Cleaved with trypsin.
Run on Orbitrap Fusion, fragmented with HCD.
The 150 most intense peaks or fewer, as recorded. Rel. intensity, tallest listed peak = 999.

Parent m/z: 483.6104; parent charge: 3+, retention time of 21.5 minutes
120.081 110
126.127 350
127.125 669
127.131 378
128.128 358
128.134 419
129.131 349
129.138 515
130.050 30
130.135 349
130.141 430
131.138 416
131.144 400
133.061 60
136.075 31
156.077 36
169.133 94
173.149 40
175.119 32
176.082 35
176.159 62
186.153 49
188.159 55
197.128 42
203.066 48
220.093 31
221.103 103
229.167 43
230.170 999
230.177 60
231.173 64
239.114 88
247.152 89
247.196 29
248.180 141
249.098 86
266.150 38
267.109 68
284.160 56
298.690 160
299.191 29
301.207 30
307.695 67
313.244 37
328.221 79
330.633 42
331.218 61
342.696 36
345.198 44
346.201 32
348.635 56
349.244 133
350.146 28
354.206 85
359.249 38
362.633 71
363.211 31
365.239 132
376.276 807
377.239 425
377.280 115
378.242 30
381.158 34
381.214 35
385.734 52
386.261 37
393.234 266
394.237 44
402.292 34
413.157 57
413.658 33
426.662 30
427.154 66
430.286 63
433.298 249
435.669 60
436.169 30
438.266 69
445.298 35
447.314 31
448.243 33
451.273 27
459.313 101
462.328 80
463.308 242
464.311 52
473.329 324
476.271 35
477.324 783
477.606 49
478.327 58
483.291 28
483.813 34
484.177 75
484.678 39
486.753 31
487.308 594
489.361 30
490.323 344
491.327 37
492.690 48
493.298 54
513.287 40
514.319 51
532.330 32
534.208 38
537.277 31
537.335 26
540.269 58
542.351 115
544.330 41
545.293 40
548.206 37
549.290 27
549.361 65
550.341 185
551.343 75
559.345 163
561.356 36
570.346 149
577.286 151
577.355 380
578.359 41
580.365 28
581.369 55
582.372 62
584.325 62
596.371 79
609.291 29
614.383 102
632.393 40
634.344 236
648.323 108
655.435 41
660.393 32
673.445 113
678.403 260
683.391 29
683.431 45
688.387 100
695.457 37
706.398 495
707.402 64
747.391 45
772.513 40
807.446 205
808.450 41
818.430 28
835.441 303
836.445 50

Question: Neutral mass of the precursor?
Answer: Multiplying (m/z − 1.00728) by 3 gives a neutral mass of 1447.809 Da.

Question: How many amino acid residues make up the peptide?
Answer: 8 residues.

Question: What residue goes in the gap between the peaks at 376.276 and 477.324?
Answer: A residue mass of 101.048, that of threonine (T), matches the observed gap of 101.048.

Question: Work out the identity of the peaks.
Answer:
376.276: y1 +K[+229.1629]
477.324: y2 +T
614.383: y3 +H
307.695: y3^2
377.239: b1 +[+229.1629]-F
490.323: b2 +L
577.355: b3 +S
706.398: b4 +E
835.441: b5 +E
486.753: b6^2 +H
537.277: b7^2 +T
359.249: y1-NH3
459.313: y2-H2O
596.371: y3-H2O
298.690: y3-H2O^2
363.211: y4-H2O^2
559.345: b3-H2O
688.387: b4-H2O
349.244: a1
462.328: a2
549.361: a3
678.403: a4
807.446: a5
477.606: precursor-H2O^3
120.081: imm F
230.170: whole tag
126.127: tag reporter
127.125: tag reporter
127.131: tag reporter
128.128: tag reporter
128.134: tag reporter
129.131: tag reporter
129.138: tag reporter
130.135: tag reporter
130.141: tag reporter
131.138: tag reporter
131.144: tag reporter
231.173: whole tag isotope
299.191: y3-H2O^2 isotope
377.280: y1 isotope
378.242: b1 isotope
478.327: y2 isotope
491.327: b2 isotope
578.359: b3 isotope
707.402: b4 isotope
808.450: a5 isotope
836.445: b5 isotope

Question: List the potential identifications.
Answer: [+229.1629]-FLSEEHTK[+229.1629]
Confidence: near certain, 99%

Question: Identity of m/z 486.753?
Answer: Peak at m/z 486.753, assigned b6^2: the first 6 residues (FLSEEH), charge 2+.

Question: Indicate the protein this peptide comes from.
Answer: Solute carrier family 7, member 14 (Slc7a14, D3ZSU3), residues 443 to 450.

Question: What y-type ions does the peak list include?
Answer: y1, y2 and y3.